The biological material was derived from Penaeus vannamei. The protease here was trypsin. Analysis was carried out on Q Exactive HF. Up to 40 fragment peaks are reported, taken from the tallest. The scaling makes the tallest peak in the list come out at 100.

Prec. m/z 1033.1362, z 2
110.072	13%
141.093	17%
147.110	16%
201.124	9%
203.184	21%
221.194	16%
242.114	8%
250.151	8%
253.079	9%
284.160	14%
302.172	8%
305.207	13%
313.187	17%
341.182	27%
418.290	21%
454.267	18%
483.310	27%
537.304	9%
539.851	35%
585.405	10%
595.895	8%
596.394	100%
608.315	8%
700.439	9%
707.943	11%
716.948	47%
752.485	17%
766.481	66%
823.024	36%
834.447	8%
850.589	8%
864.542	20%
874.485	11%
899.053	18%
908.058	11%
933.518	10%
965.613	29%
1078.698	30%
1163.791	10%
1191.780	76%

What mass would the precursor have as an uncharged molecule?
Using (m/z − 1.00728) × 2, the mass is 2064.258 Da.

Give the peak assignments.
  874.485 y9
  418.290 b1 +(itraq8)-I
  850.589 b2 +K(itraq8)
  965.613 b3 +D
  1078.698 b4 +L
  1191.780 b5 +I
  716.948 b8(2+) +PSG
  766.481 b9(2+) +V
  823.024 b10(2+) +L
  302.172 y3-18
  707.943 b8-18(2+)
  864.542 b11-18(2+)
  908.058 b12-18(2+)
  1163.791 a5
  201.124 internal SL
  341.182 internal PSGV

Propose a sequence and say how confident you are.
1. (itraq8)-IK(itraq8)DLIPSGVLTSLT, probability 99%

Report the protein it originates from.
Serpin 3 (A0A0A0U6U7), residues 180 to 193.

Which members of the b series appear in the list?
b1, b2, b3, b4, b5, b8, b9 and b10.